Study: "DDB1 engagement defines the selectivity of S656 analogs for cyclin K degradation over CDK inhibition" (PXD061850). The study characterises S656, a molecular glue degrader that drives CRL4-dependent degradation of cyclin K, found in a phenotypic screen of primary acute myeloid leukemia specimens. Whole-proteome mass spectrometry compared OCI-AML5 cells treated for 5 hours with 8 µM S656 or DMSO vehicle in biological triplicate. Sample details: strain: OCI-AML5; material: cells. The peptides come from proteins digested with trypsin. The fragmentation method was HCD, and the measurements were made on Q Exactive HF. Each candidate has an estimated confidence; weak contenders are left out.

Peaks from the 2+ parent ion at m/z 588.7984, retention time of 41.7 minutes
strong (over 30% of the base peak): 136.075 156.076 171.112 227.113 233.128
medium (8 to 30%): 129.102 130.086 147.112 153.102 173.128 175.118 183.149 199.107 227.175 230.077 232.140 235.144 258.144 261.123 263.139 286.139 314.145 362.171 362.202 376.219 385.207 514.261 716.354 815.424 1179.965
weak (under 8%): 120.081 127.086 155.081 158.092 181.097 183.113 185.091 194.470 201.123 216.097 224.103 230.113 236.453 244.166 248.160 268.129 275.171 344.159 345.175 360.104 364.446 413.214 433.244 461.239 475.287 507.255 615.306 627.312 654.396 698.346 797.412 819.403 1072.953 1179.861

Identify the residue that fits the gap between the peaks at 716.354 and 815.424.
The step is 99.070; valine (V) has residue mass 99.068 and matches it.

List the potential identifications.
TPYVTTTVSAH
ID confidence: very high, 99%

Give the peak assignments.
156.08  y1
227.11  y2
314.15  y3
413.21  y4
514.26  y5
615.31  y6
716.35  y7
815.42  y8
199.11  b2
362.17  b3
461.24  b4
698.35  y7-H2O
797.41  y8-H2O
181.10  b2-H2O
344.16  b3-H2O
171.11  a2
433.24  a4
173.13  VT-CO internal
183.11  VT-H2O internal
201.12  VT internal
233.13  PY-CO internal
235.14  YV-CO internal
258.14  VSA internal
261.12  PY internal
263.14  YV internal
136.08  imm(Y)

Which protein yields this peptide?
Gamma-tubulin complex component 2 (TUBGCP2, Q9BSJ2), residues 37 to 47.

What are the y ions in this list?
y1, y2, y3, y4, y5, y6, y7 and y8.

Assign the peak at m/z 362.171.
m/z 362.171 represents b3, namely the first 3 residues (TPY), charge 1+.

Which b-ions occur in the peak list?
b2, b3 and b4.